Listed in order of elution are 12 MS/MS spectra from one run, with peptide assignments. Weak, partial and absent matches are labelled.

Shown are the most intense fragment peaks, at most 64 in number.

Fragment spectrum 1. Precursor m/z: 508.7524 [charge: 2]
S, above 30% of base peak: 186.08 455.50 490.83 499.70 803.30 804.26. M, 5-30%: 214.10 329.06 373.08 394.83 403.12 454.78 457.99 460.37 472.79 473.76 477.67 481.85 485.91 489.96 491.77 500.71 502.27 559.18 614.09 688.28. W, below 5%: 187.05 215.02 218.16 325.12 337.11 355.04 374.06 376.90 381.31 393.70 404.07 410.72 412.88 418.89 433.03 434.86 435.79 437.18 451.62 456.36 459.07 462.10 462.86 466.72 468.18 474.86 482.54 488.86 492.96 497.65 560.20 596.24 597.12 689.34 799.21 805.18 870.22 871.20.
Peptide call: [Carbamidomethyl]-GVDEGVNAAK
Assignment confidence: 0.80
Close rivals: none of these (0.20)
Explained peaks: 186.08 (a2) | 214.10 (b2) | 218.16 (y2) | 329.06 (b3) | 403.12 (y4) | 404.07 (y4 13C) | 451.62 (y9 2+) | 457.99 (b4) | 459.07 (b4 13C) | 499.70 (precursor-H2O 2+) | 502.27 (y5) | 559.18 (y6) | 560.20 (y6 13C) | 596.24 (b6-H2O) | 614.09 (b6) | 688.28 (y7) | 689.34 (y7 13C) | 799.21 (b8) | 803.30 (y8) | 804.26 (y8 13C) | 870.22 (b9) | 871.20 (b9 13C)

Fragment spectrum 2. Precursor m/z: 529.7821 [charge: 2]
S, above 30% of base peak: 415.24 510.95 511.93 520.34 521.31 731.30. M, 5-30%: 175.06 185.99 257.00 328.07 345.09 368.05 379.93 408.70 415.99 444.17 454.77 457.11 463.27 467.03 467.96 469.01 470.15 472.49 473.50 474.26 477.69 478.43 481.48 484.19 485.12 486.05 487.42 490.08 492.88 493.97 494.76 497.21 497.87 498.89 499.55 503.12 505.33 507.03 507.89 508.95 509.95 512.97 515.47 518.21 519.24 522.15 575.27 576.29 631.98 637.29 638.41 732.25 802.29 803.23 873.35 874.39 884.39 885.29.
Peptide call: [Carbamidomethyl]-GAAAGVTEGLR
Assignment confidence: 0.80
Close rivals: none of these (0.20)
Explained peaks: 175.06 (y1) | 185.99 (b2) | 257.00 (b3) | 328.07 (b4) | 345.09 (y3) | 368.05 (b5-NH3) | 457.11 (y4-NH3) | 484.19 (b6) | 520.34 (precursor-H2O 2+) | 575.27 (y5) | 576.29 (y5 13C) | 731.30 (y7) | 732.25 (y7 13C) | 802.29 (y8) | 803.23 (y8 13C) | 873.35 (y9) | 874.39 (y9 13C) | 884.39 (b10) | 885.29 (b10 13C)

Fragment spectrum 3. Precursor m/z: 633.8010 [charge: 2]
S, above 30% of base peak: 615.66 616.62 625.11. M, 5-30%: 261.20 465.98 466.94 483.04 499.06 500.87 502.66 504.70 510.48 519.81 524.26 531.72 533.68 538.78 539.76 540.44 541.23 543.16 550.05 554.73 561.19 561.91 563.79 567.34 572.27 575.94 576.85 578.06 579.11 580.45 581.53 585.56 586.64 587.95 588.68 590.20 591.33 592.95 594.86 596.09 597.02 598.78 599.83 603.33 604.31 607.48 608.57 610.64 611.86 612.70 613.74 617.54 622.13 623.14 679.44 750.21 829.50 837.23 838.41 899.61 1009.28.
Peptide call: AN[Deamidated]AGDSATFGINK
Assignment confidence: 0.90
Monoisotopic mass: 1265.5888 Da; Precursor error: -1.1 ppm; From protein: Seminal fluid protein (A0A220K8K6)
Explained peaks: 261.20 (y2) | 499.06 (b6-H2O) | 561.19 (y5-NH3) | 578.06 (y5) | 587.95 (b7) | 750.21 (y7) | 837.23 (y8) | 838.41 (y8 13C) | 1009.28 (y10)

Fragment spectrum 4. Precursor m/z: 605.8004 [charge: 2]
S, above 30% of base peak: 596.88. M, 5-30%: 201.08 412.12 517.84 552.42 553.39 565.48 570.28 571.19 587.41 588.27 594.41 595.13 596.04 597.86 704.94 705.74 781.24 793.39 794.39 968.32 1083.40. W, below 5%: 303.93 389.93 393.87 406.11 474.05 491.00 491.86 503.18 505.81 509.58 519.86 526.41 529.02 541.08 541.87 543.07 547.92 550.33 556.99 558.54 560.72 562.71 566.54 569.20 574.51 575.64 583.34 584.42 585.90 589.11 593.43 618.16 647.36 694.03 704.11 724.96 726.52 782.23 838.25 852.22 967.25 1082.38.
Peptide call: [Carbamidomethyl]-TGTIYDLDQK
Assignment confidence: 0.50
Close rivals: none of these (0.50)
Explained peaks: 412.12 (b4-H2O) | 503.18 (y4) | 593.43 (b5) | 596.88 (precursor-H2O 2+) | 781.24 (y6) | 782.23 (y6 13C) | 793.39 (a7)

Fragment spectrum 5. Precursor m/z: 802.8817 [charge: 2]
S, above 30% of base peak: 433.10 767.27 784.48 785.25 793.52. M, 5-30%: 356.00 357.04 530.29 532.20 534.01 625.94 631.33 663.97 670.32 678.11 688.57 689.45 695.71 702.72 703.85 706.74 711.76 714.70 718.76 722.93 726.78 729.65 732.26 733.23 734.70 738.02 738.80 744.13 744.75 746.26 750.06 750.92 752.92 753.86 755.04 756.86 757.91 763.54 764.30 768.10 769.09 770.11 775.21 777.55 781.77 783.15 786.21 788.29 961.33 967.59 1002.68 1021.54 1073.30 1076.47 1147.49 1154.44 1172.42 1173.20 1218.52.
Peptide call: GTVEAADGC[Carbamidomethyl]LVVN[Deamidated]GNK
Assignment confidence: 0.75
Close rivals: GTVEAADGC[Carbamidomethyl]LVVNGN[Deamidated]K (0.20)
Explained peaks under the best match: 433.10 (y4) | 532.20 (y5) | 631.33 (y6) | 793.52 (precursor-H2O 2+) | 961.33 (y9) | 1076.47 (y10) | 1147.49 (y11) | 1154.44 (b12-H2O) | 1172.42 (b12) | 1218.52 (y12)

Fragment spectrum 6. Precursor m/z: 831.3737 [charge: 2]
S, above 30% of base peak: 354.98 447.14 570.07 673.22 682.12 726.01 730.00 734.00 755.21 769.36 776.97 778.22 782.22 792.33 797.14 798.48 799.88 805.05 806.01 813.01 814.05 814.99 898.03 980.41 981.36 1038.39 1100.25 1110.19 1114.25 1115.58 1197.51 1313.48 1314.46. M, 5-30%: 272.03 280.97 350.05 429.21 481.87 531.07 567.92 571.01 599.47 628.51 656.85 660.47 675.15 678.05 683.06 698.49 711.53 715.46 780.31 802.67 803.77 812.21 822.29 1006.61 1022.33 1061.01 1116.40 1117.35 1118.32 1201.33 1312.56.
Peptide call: [Carbamidomethyl]-YEDC[Carbamidomethyl]GPPLQC[Carbamidomethyl]LPR
Assignment confidence: 0.60
Close rivals: none of these (0.40)
Explained peaks: 272.03 (y2) | 350.05 (b2) | 447.14 (b3-H2O) | 599.47 (y10 2+) | 656.85 (y11 2+) | 673.22 (y5) | 682.12 (b5) | 683.06 (b5 13C) | 822.29 (precursor-H2O 2+) | 980.41 (y8) | 981.36 (y8 13C) | 1197.51 (y10) | 1312.56 (y11)

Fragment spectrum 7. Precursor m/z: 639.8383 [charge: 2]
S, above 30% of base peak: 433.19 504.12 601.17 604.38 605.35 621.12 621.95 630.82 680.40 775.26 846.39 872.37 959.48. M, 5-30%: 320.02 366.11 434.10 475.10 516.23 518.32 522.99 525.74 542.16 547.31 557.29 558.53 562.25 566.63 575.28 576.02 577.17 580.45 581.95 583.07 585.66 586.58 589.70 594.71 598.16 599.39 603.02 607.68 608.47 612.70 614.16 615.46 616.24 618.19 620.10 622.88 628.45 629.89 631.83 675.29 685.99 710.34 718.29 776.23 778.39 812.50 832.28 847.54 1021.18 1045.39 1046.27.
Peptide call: [Carbamidomethyl]-DFIAGGVSAAVSK
Assignment confidence: 0.60
Close rivals: none of these (0.40)
Explained peaks: 320.02 (b2) | 433.19 (b3) | 475.10 (y5) | 504.12 (b4) | 562.25 (y6) | 618.19 (b6) | 630.82 (precursor-H2O 2+) | 718.29 (y8) | 775.26 (y9) | 846.39 (y10) | 847.54 (y10 13C) | 959.48 (y11) | 1045.39 (b11)

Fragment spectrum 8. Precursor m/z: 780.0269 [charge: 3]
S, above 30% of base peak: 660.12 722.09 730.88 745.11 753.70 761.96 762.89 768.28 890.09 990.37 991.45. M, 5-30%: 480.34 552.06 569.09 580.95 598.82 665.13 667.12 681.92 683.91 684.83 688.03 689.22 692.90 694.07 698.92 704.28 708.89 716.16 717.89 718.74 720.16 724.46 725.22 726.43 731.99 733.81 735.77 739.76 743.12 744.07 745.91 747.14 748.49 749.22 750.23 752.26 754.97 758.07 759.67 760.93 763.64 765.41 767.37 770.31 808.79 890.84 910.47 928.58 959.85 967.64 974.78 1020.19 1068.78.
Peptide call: C[Carbamidomethyl]TPTVYPAEPFDPASDAETLR via the M+1 peak
Assignment confidence: 0.35
Close rivals: none of these (0.65)
Explained peaks: 660.12 (y12 2+) | 704.28 (y6) | 722.09 (b6) | 724.46 (y13 2+) | 759.67 (y14 2+) | 890.09 (y16 2+ or b8) | 910.47 (b17 2+) | 974.78 (b18 2+) | 990.37 (y18 2+)

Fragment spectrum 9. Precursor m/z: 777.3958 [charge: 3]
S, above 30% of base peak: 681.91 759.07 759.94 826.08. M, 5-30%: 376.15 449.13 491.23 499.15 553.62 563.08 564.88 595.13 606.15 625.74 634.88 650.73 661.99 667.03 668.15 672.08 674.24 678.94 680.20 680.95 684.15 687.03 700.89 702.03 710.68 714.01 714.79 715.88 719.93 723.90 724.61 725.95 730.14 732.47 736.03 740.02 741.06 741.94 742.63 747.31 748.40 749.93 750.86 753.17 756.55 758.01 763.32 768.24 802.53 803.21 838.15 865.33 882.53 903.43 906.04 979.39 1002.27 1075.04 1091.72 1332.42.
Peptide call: FTYNAEVTAPEPFTVLMSAIK via the M+1 peak
Assignment confidence: 0.40
Close rivals: none of these (0.60)
Explained peaks: 667.03 (y12 2+) | 753.17 (y14 2+) | 802.53 (y15 2+) | 979.39 (b9-H2O) | 1091.72 (y20 2+)

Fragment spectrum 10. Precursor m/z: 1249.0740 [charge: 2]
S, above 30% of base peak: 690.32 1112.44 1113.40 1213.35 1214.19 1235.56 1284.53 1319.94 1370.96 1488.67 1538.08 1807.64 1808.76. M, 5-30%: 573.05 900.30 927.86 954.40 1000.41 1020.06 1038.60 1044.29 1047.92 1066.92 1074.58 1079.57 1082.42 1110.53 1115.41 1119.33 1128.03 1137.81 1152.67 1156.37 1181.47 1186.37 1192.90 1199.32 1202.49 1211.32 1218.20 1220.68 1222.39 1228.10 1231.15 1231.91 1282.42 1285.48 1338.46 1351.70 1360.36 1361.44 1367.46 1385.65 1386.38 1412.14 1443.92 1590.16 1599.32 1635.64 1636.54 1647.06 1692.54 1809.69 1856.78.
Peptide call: DAYQLVN[Deamidated]GFQFTPDFFC[Carbamidomethyl]ASLR
Assignment confidence: 0.98
Monoisotopic mass: 2496.1420 Da; Precursor error: -3.4 ppm
Explained peaks: 573.05 (b5-H2O) | 690.32 (b6) | 900.30 (y7) | 1074.58 (y18 2+) | 1112.44 (y9) | 1113.40 (y9 13C) | 1119.33 (b10-H2O) | 1213.35 (y10) | 1214.19 (y10 13C) | 1284.53 (b11) | 1285.48 (b11 13C) | 1360.36 (y11) | 1367.46 (b12-H2O) | 1385.65 (b12) | 1488.67 (y12) | 1635.64 (y13) | 1636.54 (y13 13C) | 1692.54 (y14) | 1807.64 (y15) | 1808.76 (y15 13C)

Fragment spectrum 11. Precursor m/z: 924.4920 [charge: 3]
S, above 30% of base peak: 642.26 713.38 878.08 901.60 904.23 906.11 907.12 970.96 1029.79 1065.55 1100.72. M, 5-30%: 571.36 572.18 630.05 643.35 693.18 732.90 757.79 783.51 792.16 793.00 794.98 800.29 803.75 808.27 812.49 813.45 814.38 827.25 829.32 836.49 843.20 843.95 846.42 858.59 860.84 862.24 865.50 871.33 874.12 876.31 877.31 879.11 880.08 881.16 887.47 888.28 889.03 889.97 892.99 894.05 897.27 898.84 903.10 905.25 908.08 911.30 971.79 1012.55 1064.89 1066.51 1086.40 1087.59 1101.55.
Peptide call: LLDQDFGLALTPDDMLTVVAAPLVSR via the M+1 peak
Assignment confidence: 0.75
Close rivals: none of these (0.25)
Explained peaks: 571.36 (y5) | 642.26 (y6) | 643.35 (y6 13C) | 713.38 (y7) | 757.79 (b14 2+) | 812.49 (y8) | 843.20 (y16 2+) | 970.96 (b18-H2O 2+) | 1012.55 (y10) | 1029.79 (b19 2+) | 1086.40 (b10) | 1100.72 (b21 2+)

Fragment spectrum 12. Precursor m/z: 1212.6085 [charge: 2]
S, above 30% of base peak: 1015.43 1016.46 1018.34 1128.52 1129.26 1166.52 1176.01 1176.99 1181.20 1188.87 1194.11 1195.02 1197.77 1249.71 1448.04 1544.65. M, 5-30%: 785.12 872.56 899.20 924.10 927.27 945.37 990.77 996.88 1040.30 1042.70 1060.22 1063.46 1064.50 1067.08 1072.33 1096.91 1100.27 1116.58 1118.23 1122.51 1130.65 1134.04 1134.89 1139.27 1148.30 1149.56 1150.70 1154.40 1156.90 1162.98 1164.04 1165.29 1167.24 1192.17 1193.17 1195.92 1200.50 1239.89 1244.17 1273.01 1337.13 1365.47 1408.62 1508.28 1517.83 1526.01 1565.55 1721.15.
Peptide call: NNNYALDEFTLIAQN[Deamidated]VLDTVR
Assignment confidence: 0.20
Close rivals: NNNYALDEFTLIAQ[Deamidated]NVLDTVR (0.05); none of these (0.75)
Explained peaks under the best match: 945.37 (y8) | 1016.46 (y9) | 1063.46 (b9-H2O) | 1408.62 (b12)

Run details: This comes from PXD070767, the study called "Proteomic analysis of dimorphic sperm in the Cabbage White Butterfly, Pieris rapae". Source species: Pieris rapae rapae. Recorded for this sample: health: wild-caught adult male. Protease: trypsin. Instrument: Orbitrap Fusion Lumos; fragmentation: CID. Fragment masses are of low resolution, good to about 0.5 m/z.